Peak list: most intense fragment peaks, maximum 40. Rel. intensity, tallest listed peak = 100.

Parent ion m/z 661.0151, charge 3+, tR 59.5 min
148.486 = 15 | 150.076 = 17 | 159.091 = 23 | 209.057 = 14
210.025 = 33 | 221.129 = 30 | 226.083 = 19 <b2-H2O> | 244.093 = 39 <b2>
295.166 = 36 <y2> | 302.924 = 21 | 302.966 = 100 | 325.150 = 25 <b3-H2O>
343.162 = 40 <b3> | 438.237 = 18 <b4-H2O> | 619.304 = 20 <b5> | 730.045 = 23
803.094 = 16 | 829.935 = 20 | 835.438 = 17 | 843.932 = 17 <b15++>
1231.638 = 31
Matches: {"ENVLYKKQEGTPEGLYL": "probable, 90%"}
Modifications: none
Formula: C90H141N21O29
Intensity explained: 37%
Bond coverage: 4 of 16
Protein: 26S proteasome regulatory subunit 4 (PSMC1, P62191)
Protein positions: 424-440
Species: Homo sapiens
Observed mass: 1980.023 Da
Residues the ladder does not order: E1-N2, L4-Y5, K6-L15, Y16-L17

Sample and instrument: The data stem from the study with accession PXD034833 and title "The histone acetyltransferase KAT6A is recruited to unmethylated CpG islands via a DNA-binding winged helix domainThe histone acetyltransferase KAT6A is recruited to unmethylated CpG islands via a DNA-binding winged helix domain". Derived from Homo sapiens. The digesting enzyme was trypsin. Instrument and fragmentation method: Q Exactive HF, HCD.